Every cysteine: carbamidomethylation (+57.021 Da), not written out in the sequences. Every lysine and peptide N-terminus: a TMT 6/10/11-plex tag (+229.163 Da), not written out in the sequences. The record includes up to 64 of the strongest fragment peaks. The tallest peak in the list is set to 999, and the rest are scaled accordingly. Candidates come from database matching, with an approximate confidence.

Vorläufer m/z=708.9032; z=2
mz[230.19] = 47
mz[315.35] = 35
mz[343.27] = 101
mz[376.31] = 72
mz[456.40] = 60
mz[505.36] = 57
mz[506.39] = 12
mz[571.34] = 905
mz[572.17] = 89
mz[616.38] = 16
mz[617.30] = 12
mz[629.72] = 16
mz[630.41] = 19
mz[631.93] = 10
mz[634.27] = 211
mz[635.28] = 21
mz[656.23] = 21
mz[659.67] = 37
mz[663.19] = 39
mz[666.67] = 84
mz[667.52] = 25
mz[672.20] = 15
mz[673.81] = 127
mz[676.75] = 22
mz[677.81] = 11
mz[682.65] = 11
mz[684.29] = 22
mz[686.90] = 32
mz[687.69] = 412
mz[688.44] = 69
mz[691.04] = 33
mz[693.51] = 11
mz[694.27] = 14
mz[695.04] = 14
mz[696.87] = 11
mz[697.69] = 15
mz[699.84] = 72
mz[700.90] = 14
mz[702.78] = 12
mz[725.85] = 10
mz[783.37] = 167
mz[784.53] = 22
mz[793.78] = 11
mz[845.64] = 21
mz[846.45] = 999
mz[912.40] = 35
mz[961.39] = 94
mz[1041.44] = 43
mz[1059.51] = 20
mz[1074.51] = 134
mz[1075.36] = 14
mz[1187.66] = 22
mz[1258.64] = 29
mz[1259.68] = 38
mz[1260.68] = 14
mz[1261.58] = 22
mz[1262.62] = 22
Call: IIDPDEEK
Probability: 99%
Lower-ranked matches: n/a
Mods: only the fixed ones
Monoisotopic mass: 1415.7914 Da
Precursor error: +0.3 ppm
Cleavages seen: 6 of 7
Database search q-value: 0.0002
Organism: Mus musculus
Observed mass: 1415.792 Da
Order not fixed by the main ion series: P4-D5
Identified fragments: 376.31 = y1, 505.36 = y2, 634.27 = y3, 846.45 = y5, 961.39 = y6, 1074.51 = y7, 343.27 = b1, 456.40 = b2, 571.34 = b3, 783.37 = b5, 912.40 = b6, 1041.44 = b7, 315.35 = a1, 699.84 = precursor-H2O++, 506.39 = y2 isotope, 572.17 = b3 isotope, 635.28 = y3 isotope, 784.53 = b5 isotope, 1075.36 = y7 isotope

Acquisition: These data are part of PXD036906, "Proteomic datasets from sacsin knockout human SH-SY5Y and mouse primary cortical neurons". Source species: Mus musculus. Protein digestion was performed with trypsin. The method of fragmentation was CID. Low-resolution MS/MS; allow 0.5 m/z on fragment masses.